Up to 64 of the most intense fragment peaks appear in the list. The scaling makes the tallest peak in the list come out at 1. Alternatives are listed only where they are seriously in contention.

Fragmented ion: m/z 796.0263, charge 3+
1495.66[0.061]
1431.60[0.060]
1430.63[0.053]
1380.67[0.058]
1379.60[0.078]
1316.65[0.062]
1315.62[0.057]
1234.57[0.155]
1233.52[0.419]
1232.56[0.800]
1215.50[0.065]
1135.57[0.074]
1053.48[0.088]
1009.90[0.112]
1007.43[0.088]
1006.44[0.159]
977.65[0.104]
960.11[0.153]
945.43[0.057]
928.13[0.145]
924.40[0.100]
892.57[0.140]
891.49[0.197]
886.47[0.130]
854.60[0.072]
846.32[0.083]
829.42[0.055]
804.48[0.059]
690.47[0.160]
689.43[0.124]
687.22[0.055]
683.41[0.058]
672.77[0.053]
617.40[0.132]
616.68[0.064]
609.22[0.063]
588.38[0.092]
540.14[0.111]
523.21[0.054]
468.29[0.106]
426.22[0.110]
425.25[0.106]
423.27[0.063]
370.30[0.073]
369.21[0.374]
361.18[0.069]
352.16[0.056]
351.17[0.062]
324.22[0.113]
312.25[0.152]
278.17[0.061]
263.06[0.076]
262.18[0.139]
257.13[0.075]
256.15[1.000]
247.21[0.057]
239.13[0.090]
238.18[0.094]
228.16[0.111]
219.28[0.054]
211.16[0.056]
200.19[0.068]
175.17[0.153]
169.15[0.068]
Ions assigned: y1 at 175.17; y2 at 312.25; y3 at 425.25; y4 at 588.38; y5 at 689.43; y6 at 804.48; y7 at 891.49; y8 at 1006.44; y9 at 1135.57; y10 at 1232.56; y10++ at 616.68; y11 at 1379.60; y11++ at 690.47; y13++ at 829.42; y14++ at 886.47; y15++ at 960.11; y16++ at 1009.90; b2 at 256.15; b3 at 369.21; b4 at 468.29; b11 at 1380.67; b12 at 1495.66; y10-NH3 at 1215.50; b2-H2O at 238.18; b3-H2O at 351.17; a2 at 228.16; b3 isotope at 370.30; y10 isotope at 1233.52
Interpretation: (ac)-VNIVFNYDM(ox)PEDSDTYLHR
Est. probability: 0.80
Could also be: anything else (confidence 0.20)

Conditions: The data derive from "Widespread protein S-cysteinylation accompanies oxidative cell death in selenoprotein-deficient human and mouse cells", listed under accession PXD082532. The study's record names Homo sapiens and Mus musculus. Experimental condition: extract: in-gel tryptic digest. enzyme=trypsin. MS/MS on Orbitrap Fusion Lumos, fragmentation by HCD. Low-resolution MS/MS; allow 0.5 m/z on fragment masses.